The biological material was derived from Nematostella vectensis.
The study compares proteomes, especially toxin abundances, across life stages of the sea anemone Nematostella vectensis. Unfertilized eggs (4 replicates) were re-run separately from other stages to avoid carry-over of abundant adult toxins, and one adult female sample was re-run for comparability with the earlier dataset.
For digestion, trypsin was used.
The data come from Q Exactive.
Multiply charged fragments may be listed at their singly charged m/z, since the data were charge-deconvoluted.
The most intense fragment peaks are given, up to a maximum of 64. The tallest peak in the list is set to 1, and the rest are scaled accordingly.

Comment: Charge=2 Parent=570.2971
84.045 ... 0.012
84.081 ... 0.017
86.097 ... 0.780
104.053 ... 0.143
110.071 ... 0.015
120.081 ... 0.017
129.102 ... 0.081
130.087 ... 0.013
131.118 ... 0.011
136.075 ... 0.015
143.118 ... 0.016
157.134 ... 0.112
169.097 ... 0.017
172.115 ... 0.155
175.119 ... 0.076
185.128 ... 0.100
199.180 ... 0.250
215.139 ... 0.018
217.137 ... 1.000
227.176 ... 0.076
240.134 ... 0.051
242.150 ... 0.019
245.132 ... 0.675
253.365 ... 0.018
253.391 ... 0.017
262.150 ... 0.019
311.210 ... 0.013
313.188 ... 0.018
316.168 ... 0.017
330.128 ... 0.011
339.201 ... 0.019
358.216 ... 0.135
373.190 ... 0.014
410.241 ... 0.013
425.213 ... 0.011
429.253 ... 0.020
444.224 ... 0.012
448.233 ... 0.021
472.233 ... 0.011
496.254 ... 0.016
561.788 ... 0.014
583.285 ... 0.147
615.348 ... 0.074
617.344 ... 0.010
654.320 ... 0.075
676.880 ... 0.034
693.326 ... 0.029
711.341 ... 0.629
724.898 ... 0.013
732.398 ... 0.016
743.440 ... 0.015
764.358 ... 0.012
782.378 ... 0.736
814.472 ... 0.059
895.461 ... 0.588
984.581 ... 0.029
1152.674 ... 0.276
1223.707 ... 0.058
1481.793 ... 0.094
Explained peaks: a2 217.137, imm. L/I 86.097, y8 782.378, b2 245.132, y7 711.341, y9 895.461, internal II-CO 199.180, y5 583.285, imm. M 104.053, b3 358.216, internal IA-CO 157.134, internal IA 185.128, internal II 227.176, y1 175.119, y6 654.320, y7-H2O 693.326, y9++ 448.233, b4 429.253, internal IAG 242.150, y2 262.150, internal IAGA 313.188, y4 496.254, imm. Y 136.075, parent-NH3++ 561.788, y3 425.213
Potential peptides: {"MIIAGASAYSR": "99%"}
Mods: none
Calculated mass: 1138.5805 Da
Precursor mass error: -0.7 ppm
Explained intensity: 82%
Backbone bonds with an ion: 9 of 10
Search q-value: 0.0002
Species: Nematostella vectensis
Observed mass: 1138.580 Da
Stretches of unproven order: M1-I2